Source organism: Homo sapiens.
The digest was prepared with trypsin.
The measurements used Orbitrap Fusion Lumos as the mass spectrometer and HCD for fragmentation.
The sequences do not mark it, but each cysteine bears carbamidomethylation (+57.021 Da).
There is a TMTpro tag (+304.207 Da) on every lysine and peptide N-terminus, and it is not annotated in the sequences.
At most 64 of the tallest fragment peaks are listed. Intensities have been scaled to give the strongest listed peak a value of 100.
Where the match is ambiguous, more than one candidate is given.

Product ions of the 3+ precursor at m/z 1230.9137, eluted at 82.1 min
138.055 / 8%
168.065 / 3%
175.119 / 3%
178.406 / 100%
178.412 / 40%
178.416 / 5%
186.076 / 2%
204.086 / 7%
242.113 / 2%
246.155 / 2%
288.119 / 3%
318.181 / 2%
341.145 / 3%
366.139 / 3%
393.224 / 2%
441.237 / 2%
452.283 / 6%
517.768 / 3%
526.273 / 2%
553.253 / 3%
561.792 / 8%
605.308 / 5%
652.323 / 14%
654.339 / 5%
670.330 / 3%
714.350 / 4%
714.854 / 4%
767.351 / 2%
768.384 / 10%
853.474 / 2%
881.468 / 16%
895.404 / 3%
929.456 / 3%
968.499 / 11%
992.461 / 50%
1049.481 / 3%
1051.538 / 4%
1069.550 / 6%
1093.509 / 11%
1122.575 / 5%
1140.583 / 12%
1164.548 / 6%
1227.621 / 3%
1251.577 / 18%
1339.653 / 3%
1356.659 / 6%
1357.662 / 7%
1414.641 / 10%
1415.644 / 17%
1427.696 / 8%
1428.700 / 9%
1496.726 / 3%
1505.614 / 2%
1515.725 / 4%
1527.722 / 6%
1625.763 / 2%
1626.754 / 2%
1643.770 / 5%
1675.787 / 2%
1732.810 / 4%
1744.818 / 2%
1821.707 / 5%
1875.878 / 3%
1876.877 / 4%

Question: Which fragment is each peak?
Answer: 175.119 (y1), 246.155 (y2), 393.224 (y3), 553.253 (y4), 652.323 (y5), 767.351 (y6), 895.404 (y8), 992.461 (y9), 1093.509 (y10), 1164.548 (y11), 1251.577 (y12), 1414.641 (y13), 1527.722 (y14), 1875.878 (y18), 452.283 (b1), 654.339 (b3), 768.384 (b4), 881.468 (b5), 968.499 (b6), 1069.550 (b7), 1140.583 (b8), 1227.621 (b9), 1356.659 (b10), 1427.696 (b11), 1643.770 (b13), 1744.818 (b14), 1051.538 (b7-H2O), 1122.575 (b8-H2O), 1496.726 (b12-H2O), 1625.763 (b13-H2O), 1626.754 (b13-NH3), 853.474 (a5), 288.119 (int. ASE), 318.181 (int. GFL), 341.145 (int. PGAD), 1357.662 (b10 isotope), 1415.644 (y13 isotope), 1428.700 (b11 isotope), 1876.877 (y18 isotope)

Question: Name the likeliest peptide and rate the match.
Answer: FSDNISTASEASETAGSGFLYSATPGADVCFAR
Probability correct: 0.99
Competing matches: none found

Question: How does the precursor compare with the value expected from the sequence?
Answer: Taking 1230.9112 as the calculated m/z, the error equals +2.1 ppm.

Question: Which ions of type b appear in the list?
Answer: b1, b3, b4, b5, b6, b7, b8, b9, b10, b11, b13 and b14.

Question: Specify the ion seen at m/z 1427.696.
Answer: The signal at m/z 1427.696 corresponds to b11, namely the first 11 residues (FSDNISTASEA), charge 1+.